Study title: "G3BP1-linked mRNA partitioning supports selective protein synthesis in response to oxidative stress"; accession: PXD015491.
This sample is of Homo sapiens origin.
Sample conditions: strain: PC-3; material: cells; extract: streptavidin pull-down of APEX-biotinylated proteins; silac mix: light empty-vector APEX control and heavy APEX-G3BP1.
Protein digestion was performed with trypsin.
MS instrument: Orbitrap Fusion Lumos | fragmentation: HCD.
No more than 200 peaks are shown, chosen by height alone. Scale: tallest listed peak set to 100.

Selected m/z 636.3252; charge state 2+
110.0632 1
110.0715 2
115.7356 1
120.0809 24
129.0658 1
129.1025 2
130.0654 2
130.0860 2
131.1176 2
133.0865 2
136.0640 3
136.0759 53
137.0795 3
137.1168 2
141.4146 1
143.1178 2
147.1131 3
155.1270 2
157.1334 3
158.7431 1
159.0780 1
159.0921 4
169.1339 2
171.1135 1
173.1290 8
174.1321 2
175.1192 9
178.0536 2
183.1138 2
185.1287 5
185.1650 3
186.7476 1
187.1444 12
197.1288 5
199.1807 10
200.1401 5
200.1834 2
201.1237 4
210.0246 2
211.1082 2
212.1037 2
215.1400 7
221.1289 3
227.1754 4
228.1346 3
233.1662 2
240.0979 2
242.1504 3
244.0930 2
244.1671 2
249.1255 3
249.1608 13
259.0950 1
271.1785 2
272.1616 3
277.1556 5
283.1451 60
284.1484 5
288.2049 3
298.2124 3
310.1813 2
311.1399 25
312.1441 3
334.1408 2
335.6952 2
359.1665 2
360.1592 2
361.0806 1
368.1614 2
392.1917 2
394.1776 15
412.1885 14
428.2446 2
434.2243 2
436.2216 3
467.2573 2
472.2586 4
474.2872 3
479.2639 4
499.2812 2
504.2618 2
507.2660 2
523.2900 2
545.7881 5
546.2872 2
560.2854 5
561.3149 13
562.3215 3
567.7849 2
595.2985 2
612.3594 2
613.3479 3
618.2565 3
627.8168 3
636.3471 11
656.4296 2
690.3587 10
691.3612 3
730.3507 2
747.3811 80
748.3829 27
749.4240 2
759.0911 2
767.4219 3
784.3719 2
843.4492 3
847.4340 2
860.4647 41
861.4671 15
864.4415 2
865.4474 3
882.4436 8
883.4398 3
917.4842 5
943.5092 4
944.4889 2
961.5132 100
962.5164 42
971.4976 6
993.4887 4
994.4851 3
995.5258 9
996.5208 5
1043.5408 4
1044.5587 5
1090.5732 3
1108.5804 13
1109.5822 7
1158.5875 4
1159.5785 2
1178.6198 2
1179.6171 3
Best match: YFTLGESWLR - 0.99
Modifications: none
Calculated mass: 1270.6346 Da
Explained intensity: 71%
Cleavages seen: 9 of 9
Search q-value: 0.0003
From protein: Prostate-associated microseminoprotein (MSMP, Q1L6U9)
Position in protein: 52-61
Organism: Homo sapiens
Assigned peaks: 175.12 is y_1 +R, 288.20 is y_2 +L, 474.29 is y_3 +W, 561.31 is y_4 +S, 690.36 is y_5 +E, 747.38 is y_6 +G, 860.46 is y_7 +L, 961.51 is y_8 +T, 1108.58 is y_9 +F, 311.14 is b_2 +YF, 412.19 is b_3 +T, 271.18 is y_2-NH3, 730.35 is y_6-NH3, 943.51 is y_8-H2O, 944.49 is y_8-NH3, 472.26 is y_8-H2O 2+, 1090.57 is y_9-H2O, 545.79 is y_9-H2O 2+, 394.18 is b_3-H2O, 507.27 is b_4-H2O, 283.15 is a_2, 627.82 is p-NH3 2+, 143.12 is int(LG-CO), 171.11 is int(LG), 187.14 is int(TL-CO), 197.13 is int(TL-H2O), 215.14 is int(TL), 221.13 is int(FT-CO), 249.13 is int(FT), 272.16 is int(TLG), 120.08 is immonium F, 136.08 is immonium Y, 159.09 is immonium W, 137.08 is immonium Y isotope, 284.15 is a_2 isotope, 312.14 is b_2 isotope, 546.29 is y_9-H2O 2+ isotope, 562.32 is y_4 isotope, 691.36 is y_5 isotope, 748.38 is y_6 isotope, 861.47 is y_7 isotope, 962.52 is y_8 isotope, 1109.58 is y_9 isotope